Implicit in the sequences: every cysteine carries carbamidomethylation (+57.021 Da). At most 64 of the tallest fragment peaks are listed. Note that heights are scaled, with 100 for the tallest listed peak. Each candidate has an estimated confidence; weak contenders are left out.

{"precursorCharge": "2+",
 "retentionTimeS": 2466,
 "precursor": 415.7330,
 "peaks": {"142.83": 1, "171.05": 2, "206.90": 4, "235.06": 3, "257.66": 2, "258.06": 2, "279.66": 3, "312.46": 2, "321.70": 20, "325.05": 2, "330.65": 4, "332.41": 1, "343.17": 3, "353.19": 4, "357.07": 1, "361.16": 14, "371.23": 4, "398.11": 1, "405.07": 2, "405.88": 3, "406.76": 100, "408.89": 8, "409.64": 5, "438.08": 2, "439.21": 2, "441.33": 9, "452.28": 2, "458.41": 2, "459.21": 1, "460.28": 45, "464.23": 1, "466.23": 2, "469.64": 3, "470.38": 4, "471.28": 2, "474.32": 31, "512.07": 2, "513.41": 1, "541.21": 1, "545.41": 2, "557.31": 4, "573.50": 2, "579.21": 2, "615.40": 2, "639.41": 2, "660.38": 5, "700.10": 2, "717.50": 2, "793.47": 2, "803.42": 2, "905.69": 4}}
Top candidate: IGSIVADR (confident)
PTMs: none
Formula: C35H63N11O12
Precursor error: -17.2 ppm
Share of listed intensity explained: 62%
Bond coverage: 3 of 7
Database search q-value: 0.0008
Protein match: D-3-phosphoglycerate dehydrogenase (serA2, A0A975GS90)
Location: 151-158
Taxon: Desulfonema magnum
Order not shown by the fragments: I1-G2, S3-I4, A6-R8
Peaks accounted for:
* 361.16 = y3
* 460.28 = y4
* 660.38 = y6
* 330.65 = y6^2
* 171.05 = b2
* 371.23 = b4
* 470.38 = b5
* 321.70 = y6-18^2
* 353.19 = b4-18
* 452.28 = b5-18
* 406.76 = precursor-18^2

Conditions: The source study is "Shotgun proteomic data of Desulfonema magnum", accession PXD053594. Species sampled: Desulfonema magnum str. Montpellier. Recorded for this sample: material: cells; medium: butyrate; extract: whole-cell lysate, in-solution tryptic digest (shotgun). The peptides result from digestion with trypsin. Instrument of acquisition: Bruker Daltonics amaZon series. The fragment scans are low resolution (about ±0.5 m/z).